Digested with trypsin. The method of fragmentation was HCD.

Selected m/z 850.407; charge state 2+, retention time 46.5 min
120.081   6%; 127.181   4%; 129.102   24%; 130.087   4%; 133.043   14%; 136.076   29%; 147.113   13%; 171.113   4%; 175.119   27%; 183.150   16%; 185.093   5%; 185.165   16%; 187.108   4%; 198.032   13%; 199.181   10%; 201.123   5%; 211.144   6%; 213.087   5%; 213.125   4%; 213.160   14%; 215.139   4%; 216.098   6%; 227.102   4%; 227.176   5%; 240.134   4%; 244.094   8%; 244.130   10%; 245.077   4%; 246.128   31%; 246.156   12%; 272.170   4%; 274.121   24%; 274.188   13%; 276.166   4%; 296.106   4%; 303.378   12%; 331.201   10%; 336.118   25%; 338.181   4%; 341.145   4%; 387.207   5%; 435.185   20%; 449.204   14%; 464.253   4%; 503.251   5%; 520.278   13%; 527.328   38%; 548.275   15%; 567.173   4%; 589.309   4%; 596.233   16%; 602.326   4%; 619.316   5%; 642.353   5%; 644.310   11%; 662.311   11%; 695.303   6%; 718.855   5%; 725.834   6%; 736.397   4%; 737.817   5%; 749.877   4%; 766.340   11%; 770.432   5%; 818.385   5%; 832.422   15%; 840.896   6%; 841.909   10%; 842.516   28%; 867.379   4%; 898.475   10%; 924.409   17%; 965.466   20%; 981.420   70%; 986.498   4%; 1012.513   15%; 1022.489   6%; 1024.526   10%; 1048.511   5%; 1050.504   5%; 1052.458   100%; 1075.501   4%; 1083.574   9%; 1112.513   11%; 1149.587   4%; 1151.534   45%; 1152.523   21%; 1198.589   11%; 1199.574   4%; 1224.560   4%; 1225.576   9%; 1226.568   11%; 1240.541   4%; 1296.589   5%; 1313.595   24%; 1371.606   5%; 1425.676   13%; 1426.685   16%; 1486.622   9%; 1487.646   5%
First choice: C[Carbamidomethyl]LIDDANQQDPAIAR
Match probability: 99%
Elemental formula: C69H114N22O26S; Calculated mass: 1698.7995 Da; Bonds covered: 9 of 14; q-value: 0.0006
Peaks accounted for: 175.119: y1, 246.156: y2, 527.328: y5, 642.353: y6, 898.475: y8, 1012.513: y9, 1198.589: y11, 1313.595: y12, 1426.685: y13, 274.121: b2, 387.207: b3, 1296.589: y12-NH3, 133.043: a1, 246.128: a2, 341.145: int(QDP)